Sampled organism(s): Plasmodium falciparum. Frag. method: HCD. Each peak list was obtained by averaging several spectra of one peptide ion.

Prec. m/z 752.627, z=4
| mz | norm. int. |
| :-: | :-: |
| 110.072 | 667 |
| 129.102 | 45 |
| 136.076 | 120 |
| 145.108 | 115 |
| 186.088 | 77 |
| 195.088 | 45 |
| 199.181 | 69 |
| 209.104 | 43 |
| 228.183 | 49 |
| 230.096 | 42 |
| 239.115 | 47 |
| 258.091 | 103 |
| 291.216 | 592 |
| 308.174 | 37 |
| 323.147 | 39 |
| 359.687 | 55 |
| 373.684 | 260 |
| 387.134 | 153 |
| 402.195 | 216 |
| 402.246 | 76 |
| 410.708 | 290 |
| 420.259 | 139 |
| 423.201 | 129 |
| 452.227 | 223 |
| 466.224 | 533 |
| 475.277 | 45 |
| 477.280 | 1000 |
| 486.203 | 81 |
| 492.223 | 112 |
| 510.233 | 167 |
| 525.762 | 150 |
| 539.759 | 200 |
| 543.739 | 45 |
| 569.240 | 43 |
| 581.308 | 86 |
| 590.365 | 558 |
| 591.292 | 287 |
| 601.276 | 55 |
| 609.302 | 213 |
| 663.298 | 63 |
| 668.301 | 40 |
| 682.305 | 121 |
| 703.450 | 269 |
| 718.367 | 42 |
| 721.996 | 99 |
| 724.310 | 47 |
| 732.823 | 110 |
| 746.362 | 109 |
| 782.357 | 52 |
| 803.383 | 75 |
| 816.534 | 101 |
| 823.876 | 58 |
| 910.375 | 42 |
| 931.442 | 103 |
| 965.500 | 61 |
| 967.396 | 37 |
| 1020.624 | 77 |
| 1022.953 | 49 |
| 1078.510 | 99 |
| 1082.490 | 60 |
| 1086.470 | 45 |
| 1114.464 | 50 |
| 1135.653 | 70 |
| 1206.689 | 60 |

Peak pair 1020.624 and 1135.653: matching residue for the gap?
The match is aspartate (D): gap 115.029, residue mass 115.027.

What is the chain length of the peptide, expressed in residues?
Residues: 24.

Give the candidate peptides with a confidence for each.
(+144.10)-YDSVHGQFPC(+57.02)EVTHADGFLLIGEK(+144.10)
Match confidence: high

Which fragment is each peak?
110.072 is imm H, 136.076 is imm Y, 145.108 is tag ion, 186.088 is internal GQ, 195.088 is internal HG, 209.104 is internal HA, 230.096 is internal PC(+57.02)-CO, 239.115 is internal TH, 258.091 is internal PC(+57.02), 291.216 is y1, 308.174 is b1, 323.147 is internal HGQ, 373.684 is b5++, 387.134 is internal PC(+57.02)E, 402.195 is b6++, 402.246 is y2-H2O, 420.259 is y2, 423.201 is b2, 466.224 is b7++, 477.280 is y3, 486.203 is internal PC(+57.02)EV, 492.223 is b3-H2O, 510.233 is b3, 539.759 is b8++, 581.308 is a4, 590.365 is y4, 591.292 is b4-H2O, 601.276 is b14+++, 609.302 is b4, 663.298 is b16+++, 668.301 is b10++, 682.305 is b17+++, 703.450 is y5, 718.367 is a5, 724.310 is b11-NH3++, 732.823 is b11++, 746.362 is b5, 782.357 is b12++, 803.383 is b6, 816.534 is y6, 823.876 is b13-H2O++, 931.442 is b7, 965.500 is y16++, 1020.624 is y8, 1022.953 is b17++, 1078.510 is b8, 1135.653 is y9, 1206.689 is y10

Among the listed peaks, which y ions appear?
y1, y2, y3, y4, y5, y6, y8, y9, y10 and y16.

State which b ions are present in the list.
b1, b2, b3, b4, b5, b6, b7, b8, b10, b11, b12, b14, b16 and b17.

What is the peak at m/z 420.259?
m/z 420.259 is labelled y2, which refers to the last 2 residues (EK), charge 1+.